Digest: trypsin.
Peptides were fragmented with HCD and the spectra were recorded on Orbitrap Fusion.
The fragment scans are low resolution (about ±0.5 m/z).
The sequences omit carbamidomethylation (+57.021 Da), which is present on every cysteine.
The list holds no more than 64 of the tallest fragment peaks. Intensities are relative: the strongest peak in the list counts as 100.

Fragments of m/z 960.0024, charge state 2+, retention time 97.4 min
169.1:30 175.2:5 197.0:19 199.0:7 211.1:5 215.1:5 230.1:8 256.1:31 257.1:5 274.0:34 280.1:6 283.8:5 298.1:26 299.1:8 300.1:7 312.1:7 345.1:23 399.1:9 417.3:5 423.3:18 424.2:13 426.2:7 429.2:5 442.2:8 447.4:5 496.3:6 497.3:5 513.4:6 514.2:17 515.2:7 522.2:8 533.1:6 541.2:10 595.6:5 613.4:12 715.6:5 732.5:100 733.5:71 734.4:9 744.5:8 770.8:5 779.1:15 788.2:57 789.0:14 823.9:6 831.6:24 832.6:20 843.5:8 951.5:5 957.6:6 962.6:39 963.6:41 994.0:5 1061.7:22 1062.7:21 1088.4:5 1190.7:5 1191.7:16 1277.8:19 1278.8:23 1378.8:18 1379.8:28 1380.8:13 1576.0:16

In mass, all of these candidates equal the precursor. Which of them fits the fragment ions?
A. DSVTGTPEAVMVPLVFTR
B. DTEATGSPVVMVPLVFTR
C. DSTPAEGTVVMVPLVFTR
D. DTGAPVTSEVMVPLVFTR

D, which is DTGAPVTSEVMVPLVFTR. b and y ions matched: 9 for A, 10 for B, 9 for C and 19 for D.

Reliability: firm
Marked peaks: {"732.5": "y6", "788.2": "y14(2+)", "962.6": "y8", "274.0": "b3", "256.1": "b3-18", "1379.8": "b14-18", "831.6": "y7", "345.1": "b4", "1061.7": "y9", "1277.8": "y11", "423.3": "y3", "1378.8": "y12", "779.1": "y14-18(2+)", "1380.8": "b14-18 iso1", "541.2": "b6", "522.2": "y4", "442.2": "b5", "199.0": "b2-18", "513.4": "a6", "957.6": "b10", "175.2": "y1", "1190.7": "y10", "715.6": "y6-17"}